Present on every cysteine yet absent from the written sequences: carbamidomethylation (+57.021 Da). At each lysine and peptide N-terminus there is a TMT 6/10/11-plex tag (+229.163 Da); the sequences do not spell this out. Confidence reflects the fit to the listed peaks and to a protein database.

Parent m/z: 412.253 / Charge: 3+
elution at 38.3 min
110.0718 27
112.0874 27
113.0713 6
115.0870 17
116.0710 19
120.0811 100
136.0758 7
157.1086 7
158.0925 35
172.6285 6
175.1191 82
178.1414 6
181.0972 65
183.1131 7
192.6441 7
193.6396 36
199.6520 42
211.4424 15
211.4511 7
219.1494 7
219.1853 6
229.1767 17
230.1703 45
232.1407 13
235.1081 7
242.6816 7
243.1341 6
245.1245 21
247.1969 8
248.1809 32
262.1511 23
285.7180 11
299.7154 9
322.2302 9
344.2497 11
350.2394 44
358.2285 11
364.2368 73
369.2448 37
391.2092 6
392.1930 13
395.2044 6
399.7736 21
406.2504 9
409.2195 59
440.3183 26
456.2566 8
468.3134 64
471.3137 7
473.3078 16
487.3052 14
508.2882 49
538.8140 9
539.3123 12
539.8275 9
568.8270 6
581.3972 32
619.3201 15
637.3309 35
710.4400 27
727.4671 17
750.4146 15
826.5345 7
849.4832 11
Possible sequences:
1. RVLEVFSR: confident
Theoretical neutral mass: 1233.7396 Da; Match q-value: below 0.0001
Assigned peaks: 120.0811 imm(F), 175.1191 y1, 364.2368 b4²⁺, 468.3134 b2-NH3, 409.2195 y3, 508.2882 y4, 230.1703 intact tag, 193.6396 b1²⁺, 637.3309 y5, 158.0925 y1-NH3, 581.3972 b3-NH3, 112.0874 imm(R-NH3), 710.4400 b4-NH3, 262.1511 y2, 245.1245 y2-NH3, 727.4671 b4, 750.4146 y6, 619.3201 y5-H2O, 487.3052 b6²⁺, 392.1930 y3-NH3, 849.4832 y7, 299.7154 b3²⁺, 406.2504 prec-H2O³⁺, 157.1086 y1-H2O, 235.1081 internal-FS, 826.5345 b5, 243.1341 internal-LE, 391.2092 y3-H2O

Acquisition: Sampled organism(s): Synechococcus elongatus PCC 7942 = FACHB-805. Sample details: strain: PCC 7942. Proteolysis: trypsin. Instrument used: Q Exactive HF.